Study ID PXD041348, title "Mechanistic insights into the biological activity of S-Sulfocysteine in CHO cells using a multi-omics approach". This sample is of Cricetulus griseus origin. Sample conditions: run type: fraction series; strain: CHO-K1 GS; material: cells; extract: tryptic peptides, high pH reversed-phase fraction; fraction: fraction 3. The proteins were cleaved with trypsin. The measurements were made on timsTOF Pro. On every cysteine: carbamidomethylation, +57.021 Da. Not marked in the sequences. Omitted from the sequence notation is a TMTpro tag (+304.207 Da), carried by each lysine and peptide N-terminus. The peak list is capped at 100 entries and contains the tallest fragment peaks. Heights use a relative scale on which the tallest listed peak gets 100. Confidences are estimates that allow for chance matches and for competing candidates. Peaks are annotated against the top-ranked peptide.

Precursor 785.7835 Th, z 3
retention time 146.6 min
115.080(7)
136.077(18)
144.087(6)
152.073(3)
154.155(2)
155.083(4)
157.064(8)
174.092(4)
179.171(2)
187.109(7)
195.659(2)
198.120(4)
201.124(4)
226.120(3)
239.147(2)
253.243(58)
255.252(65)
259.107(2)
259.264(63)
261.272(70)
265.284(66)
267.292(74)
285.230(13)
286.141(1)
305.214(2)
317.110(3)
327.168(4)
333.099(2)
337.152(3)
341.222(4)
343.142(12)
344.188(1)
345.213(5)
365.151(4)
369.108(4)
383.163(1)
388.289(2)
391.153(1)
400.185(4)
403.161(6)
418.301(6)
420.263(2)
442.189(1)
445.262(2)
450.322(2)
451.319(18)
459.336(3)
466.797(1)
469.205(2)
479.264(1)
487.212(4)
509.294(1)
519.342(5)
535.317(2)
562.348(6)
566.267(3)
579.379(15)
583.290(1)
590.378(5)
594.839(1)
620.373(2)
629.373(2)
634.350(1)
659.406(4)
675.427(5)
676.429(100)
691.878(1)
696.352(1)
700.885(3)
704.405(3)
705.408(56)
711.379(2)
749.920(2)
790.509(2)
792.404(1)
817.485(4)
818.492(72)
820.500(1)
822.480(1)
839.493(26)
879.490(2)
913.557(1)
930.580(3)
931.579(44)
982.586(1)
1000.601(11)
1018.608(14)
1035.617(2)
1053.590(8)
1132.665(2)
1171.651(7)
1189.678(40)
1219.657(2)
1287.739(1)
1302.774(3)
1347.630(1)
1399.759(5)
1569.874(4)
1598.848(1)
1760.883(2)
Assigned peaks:
451.32: y1
579.38: y2
676.43: y3
839.49: y4
1053.59: y6
418.30: b1
519.34: b2
590.38: b3
705.41: b4
818.49: b5
931.58: b6
1018.61: b7
1132.67: b8
1189.68: b9
1302.77: b10
562.35: y2-17
659.41: y3-17
822.48: y4-17
913.56: b6-18
1000.60: b7-18
1171.65: b9-18
1399.76: b11-18
201.12: int LS
226.12: int PQ
286.14: int GID
400.19: int NGID
136.08: imm(Y)
305.21: tag ion
Best match: ITADLLSNGIDVYPQK (0.99)
Molecular formula: C94[13C]14H177N21[15N]4O32 | Monoisotopic mass: 2354.3343 Da | Precursor mass error: -2.4 ppm | Intensity explained: 45%